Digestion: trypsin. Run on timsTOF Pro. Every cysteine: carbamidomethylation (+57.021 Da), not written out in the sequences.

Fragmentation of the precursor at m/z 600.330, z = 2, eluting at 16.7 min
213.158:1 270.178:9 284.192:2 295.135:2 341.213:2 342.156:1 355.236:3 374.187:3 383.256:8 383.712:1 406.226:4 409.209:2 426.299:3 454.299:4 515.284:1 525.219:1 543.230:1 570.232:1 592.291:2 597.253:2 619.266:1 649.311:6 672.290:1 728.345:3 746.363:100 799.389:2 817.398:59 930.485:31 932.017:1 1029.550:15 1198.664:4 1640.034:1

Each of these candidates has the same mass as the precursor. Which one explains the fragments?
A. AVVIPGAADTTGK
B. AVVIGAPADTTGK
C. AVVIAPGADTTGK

C, i.e. AVVIAPGADTTGK.

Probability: 99%
Labelled peaks: 213.158: internal VI; 270.178: b3; 406.226: y4; 409.209: y9^2+; 454.299: b5; 515.284: y11^2+; 592.291: y6; 649.311: y7; 728.345: y8-18; 746.363: y8; 799.389: y9-18; 817.398: y9; 930.485: y10; 1029.550: y11